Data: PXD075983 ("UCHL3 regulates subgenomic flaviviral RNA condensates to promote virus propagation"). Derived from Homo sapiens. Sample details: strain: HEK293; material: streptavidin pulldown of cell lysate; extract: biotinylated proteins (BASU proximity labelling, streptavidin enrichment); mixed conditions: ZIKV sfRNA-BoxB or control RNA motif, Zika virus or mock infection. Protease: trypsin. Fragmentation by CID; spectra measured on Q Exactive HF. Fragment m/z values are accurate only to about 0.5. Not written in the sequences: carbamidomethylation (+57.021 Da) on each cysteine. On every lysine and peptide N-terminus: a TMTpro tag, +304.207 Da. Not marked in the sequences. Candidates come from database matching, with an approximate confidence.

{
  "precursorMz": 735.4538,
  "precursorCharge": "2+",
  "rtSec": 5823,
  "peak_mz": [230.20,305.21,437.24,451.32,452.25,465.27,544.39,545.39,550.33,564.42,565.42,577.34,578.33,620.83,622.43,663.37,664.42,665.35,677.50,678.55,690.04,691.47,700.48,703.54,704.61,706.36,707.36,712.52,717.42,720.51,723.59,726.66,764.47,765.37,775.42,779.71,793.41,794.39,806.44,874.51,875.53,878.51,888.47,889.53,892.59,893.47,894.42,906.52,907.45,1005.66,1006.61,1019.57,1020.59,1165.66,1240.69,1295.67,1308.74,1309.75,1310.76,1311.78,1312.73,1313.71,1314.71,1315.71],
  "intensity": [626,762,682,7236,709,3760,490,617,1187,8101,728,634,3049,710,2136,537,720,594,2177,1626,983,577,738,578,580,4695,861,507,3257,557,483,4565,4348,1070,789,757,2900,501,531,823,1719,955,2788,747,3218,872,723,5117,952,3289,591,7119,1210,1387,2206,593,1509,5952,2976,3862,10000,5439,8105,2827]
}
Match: CIQSILK
Confidence in the match: 99%
Calculated monoisotopic mass: 1468.8933 Da; Precursor error: -0.1 ppm; Intensity explained: 54%; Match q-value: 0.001; From protein: Nuclear pore complex protein Nup88 (NUP88, Q99567); Residues: 713-719; Observed mass: 1468.893 Da
Peaks accounted for: y1 (451.32), y2 (564.42), y3 (677.50), y4 (764.47), y5 (892.59), y6 (1005.66), b1 (465.27), b2 (578.33), b3 (706.36), b4 (793.41), b5 (906.52), b6 (1019.57), y5-H2O (874.51), y5-NH3 (875.53), b4-H2O (775.42), b5-H2O (888.47), a1 (437.24), a2 (550.33), a5 (878.51), p-H2O++ (726.66), y1 isotope (452.25), y2 isotope (565.42), b3 isotope (707.36), y4 isotope (765.37), b4 isotope (794.39), y5 isotope (893.47), b5 isotope (907.45), y6 isotope (1006.61), b6 isotope (1020.59)